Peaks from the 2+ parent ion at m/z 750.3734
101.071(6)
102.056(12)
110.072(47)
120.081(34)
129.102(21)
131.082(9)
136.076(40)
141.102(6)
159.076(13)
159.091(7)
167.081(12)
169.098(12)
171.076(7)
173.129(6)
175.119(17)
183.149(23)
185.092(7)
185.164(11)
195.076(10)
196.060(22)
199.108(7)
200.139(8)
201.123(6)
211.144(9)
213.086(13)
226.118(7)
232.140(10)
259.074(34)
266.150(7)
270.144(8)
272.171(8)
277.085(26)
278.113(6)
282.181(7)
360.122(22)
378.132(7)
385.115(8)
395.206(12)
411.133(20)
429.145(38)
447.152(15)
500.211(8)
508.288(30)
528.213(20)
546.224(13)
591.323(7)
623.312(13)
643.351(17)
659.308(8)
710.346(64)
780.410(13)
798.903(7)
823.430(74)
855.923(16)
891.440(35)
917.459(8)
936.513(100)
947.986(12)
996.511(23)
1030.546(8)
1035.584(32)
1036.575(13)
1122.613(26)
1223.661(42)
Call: EM[Oxidation]TSVLLSDLYGR (prob. 99%)
Precursor error: -1.0 ppm | Intensity explained: 52% | Precursor neutral mass: 1498.732 Da | Residues the ladder does not order: E1-M2
Ion assignments:
101.071(6) unassigned
102.056(12) a1
110.072(47) unassigned
120.081(34) unassigned
129.102(21) unassigned
131.082(9) unassigned
136.076(40) immonium Y
141.102(6) unassigned
159.076(13) unassigned
159.091(7) unassigned
167.081(12) unassigned
169.098(12) unassigned
171.076(7) unassigned
173.129(6) int LS-28
175.119(17) y1
183.149(23) unassigned
185.092(7) unassigned
185.164(11) unassigned
195.076(10) unassigned
196.060(22) unassigned
199.108(7) unassigned
200.139(8) unassigned
201.123(6) int LS
211.144(9) unassigned
213.086(13) b2-64
226.118(7) unassigned
232.140(10) y2
259.074(34) b2-18
266.150(7) unassigned
270.144(8) unassigned
272.171(8) unassigned
277.085(26) b2
278.113(6) unassigned
282.181(7) unassigned
360.122(22) b3-18
378.132(7) b3
385.115(8) unassigned
395.206(12) y3
411.133(20) unassigned
429.145(38) unassigned
447.152(15) b4-18
500.211(8) unassigned
508.288(30) y4
528.213(20) unassigned
546.224(13) b5-18
591.323(7) unassigned
623.312(13) y5
643.351(17) unassigned
659.308(8) b6-18
710.346(64) y6
780.410(13) unassigned
798.903(7) unassigned
823.430(74) y7
855.923(16) unassigned
891.440(35) unassigned
917.459(8) unassigned
936.513(100) y8
947.986(12) unassigned
996.511(23) unassigned
1030.546(8) unassigned
1035.584(32) y9
1036.575(13) unassigned
1122.613(26) y10
1223.661(42) y11

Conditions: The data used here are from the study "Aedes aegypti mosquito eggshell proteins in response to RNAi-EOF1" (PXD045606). The sample analysed here came from Aedes aegypti aegypti. The sample: material: eggshell from mature ovarian follicles; extract: 6 M guanidine hydrochloride extraction, gel band; time: 4 days after blood meal. Enzyme used for proteolysis: trypsin. Tandem mass spectra were obtained on Q Exactive Plus.